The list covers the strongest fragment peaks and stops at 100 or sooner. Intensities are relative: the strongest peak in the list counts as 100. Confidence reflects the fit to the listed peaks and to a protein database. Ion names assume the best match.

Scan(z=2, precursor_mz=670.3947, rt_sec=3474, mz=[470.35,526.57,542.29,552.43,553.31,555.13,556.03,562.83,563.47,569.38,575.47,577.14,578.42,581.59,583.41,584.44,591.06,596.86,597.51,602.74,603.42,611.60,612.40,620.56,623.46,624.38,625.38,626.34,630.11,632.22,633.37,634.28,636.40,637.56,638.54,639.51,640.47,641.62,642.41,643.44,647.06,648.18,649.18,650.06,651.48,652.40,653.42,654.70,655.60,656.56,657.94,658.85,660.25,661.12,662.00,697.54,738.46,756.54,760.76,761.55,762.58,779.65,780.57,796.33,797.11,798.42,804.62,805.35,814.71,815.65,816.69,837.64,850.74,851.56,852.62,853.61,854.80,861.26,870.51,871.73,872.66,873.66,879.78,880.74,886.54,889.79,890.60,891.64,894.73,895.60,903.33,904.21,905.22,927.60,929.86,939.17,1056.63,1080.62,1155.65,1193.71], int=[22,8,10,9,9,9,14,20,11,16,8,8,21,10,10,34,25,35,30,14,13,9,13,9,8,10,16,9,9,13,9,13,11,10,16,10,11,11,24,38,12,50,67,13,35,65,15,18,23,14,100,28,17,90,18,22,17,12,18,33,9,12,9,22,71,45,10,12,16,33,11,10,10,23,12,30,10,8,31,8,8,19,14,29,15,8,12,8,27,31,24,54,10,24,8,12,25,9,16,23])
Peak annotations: 470.35 (y_4), 542.29 (b_5), 584.44 (y_5), 625.38 (b_6-H2O), 643.44 (b_6), 661.12 (prec-H2O++), 697.54 (y_6), 738.46 (b_7-H2O), 756.54 (b_7), 798.42 (y_7), 870.51 (b_8), 927.60 (y_8), 1056.63 (y_9), 1080.62 (b_10), 1155.65 (y_10), 1193.71 (b_11)
Candidates, best first:
#1 AIVEETINPLLK [0.99]
Formula: C61H106N14O19 | Monoisotopic mass: 1338.7759 Da | Error: -0.8 ppm | Explained intensity: 22% | Backbone bonds with an ion: 9 of 11 | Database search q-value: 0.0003 | Source protein: Iron-sulfur protein (CD630_07300, Q189S3) | Protein positions: 271-282 | Measured neutral mass: 1338.775 Da

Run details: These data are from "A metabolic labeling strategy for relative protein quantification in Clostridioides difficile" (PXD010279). Organism of origin: Clostridioides difficile 630. Sample conditions: strain: 630Δerm; material: cells; extract: cytosolic protein fraction; medium: brain heart infusion (BHI) complex medium; time: late exponential phase; internal standard: 15N-labelled cells grown on 15N-CDCM. The digesting enzyme was trypsin. The peptide ions were fragmented by CID; the mass spectrometer was LTQ Orbitrap Velos. Low-resolution MS/MS; allow 0.5 m/z on fragment masses.